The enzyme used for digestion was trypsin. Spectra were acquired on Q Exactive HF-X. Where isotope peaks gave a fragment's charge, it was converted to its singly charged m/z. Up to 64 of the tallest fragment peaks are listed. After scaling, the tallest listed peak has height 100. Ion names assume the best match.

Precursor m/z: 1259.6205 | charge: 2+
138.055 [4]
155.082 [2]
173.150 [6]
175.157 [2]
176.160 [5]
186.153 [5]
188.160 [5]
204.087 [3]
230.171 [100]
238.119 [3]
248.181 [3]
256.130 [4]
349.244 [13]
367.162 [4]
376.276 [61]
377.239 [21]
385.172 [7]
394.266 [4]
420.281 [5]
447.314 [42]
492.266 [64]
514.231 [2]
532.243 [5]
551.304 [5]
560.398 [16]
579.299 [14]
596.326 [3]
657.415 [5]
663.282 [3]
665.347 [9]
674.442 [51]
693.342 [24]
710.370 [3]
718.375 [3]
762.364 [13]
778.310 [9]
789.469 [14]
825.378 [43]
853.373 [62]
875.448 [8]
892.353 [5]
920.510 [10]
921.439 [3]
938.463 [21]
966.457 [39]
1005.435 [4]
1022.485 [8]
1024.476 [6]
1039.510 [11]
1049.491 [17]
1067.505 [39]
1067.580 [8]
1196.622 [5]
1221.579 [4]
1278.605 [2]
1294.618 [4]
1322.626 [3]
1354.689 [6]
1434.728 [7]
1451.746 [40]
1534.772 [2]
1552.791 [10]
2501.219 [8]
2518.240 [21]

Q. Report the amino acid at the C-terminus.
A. The residue is lysine (K).

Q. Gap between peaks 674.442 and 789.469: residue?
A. The residue mass of aspartate (D) is 115.027, which matches the gap of 115.027.

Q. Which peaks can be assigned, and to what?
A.
376.28 y1 +K[TMT6plex]
447.31 y2 +A
560.40 y3 +L
674.44 y4 +N
789.47 y5 +D
920.51 y6 +M
1067.58 y7 +F
1196.62 y8 +E
1354.69 y10 +GT
1451.75 y11 +P
1552.79 y12 +T
377.24 b1 +[TMT6plex]-F
492.27 b2 +D
579.30 b3 +S
693.34 b4 +N
853.37 b5 +C[Carbamidomethyl]
966.46 b6 +I
1067.51 b7 +T
1221.58 b9 +PG
1322.63 b10 +T
657.42 y4-NH3
1434.73 y11-NH3
1534.77 y12-H2O
1049.49 b7-H2O
349.24 a1
551.30 a3
665.35 a4
825.38 a5
938.46 a6
1039.51 a7
2518.24 precursor
155.08 internal PG
238.12 internal TPG-H2O
256.13 internal TPG
385.17 internal PGTE
532.24 internal PGTEF
663.28 internal PGTEFM
230.17 tag ion

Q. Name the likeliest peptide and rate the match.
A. [TMT6plex]-FDSNC[Carbamidomethyl]ITPGTEFMDNLAK[TMT6plex]
Est. probability: 99%
Other candidates: n/a

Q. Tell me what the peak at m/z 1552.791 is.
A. The peak at m/z 1552.791 belongs to y12, i.e. the last 12 residues (TPGTEFMDNLAK), charge 1+.

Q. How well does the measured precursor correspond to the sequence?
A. Calc. m/z 1259.6215, error -0.8 ppm.

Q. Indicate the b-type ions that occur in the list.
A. b1, b2, b3, b4, b5, b6, b7, b9 and b10.

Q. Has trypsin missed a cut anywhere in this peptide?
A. Missed cleavages: none.